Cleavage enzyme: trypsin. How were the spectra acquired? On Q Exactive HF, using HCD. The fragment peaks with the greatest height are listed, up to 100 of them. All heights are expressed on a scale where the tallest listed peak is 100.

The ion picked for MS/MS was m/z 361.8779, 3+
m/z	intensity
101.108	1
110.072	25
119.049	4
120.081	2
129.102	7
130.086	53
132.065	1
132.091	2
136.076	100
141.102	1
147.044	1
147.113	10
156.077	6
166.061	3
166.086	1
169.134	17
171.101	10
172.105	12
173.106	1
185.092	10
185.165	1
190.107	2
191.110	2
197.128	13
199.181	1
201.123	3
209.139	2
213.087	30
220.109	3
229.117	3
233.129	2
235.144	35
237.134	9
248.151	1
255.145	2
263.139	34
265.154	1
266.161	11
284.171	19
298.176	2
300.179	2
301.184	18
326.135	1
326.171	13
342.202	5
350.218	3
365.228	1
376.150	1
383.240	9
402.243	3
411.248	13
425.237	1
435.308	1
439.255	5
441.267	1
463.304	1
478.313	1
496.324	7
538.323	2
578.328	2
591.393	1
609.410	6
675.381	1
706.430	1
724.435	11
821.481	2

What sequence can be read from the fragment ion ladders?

A precursor at m/z 361.8779 with charge 3+ means a neutral mass of 1082.612 Da.

y ladder as read from the C-terminus, with water plus a proton (19.018) as the base:
y1 147.113: +128.095 = K
y2 284.171: +137.058 = H
y3 383.240: +99.069 = V
y4 496.324: +113.084 = L/I
y5 609.410: +113.086 = L/I
y6 724.435: +115.025 = D
y7 821.481: +97.046 = P
Delta (MH+ - last y): 262.14 = a gap (could be V + Y, in either order)

Partial sequence: [262.14]PDLLVHK. L is written for L/I.

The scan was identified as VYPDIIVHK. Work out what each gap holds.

262.14 Da is VY, whose residues add up to 262.132.
Total: 1082.612 Da calculated, 1082.612 Da from the precursor.

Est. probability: 0.99
What each peak is: [(136.076, "Imm-Y"), (130.086, "y1-NH3"), (235.144, "a2"), (263.139, "b2"), (213.087, "int(PD)"), (110.072, "Imm-H"), (284.171, "y2"), (326.171, "int(PDI)"), (411.248, "y7++"), (724.435, "y6"), (266.161, "y2-H2O"), (185.092, "int(PD-CO)"), (147.113, "y1"), (237.134, "int(VH)"), (383.240, "y3"), (129.102, "y1-H2O"), (496.324, "y4"), (609.410, "y5"), (439.255, "int(PDII)"), (342.202, "int(DII)"), (350.218, "int(IVH)"), (402.243, "y7-H2O++"), (229.117, "int(DI)"), (201.123, "int(DI-CO)"), (209.139, "int(VH-CO)"), (538.323, "int(PDIIV)"), (821.481, "y7"), (365.228, "y3-H2O"), (376.150, "int(YPD)"), (101.108, "Imm-K"), (675.381, "int(PDIIVH)"), (706.430, "y6-H2O"), (478.313, "y4-H2O"), (441.267, "int(DIIV)"), (463.304, "int(IIVH)")]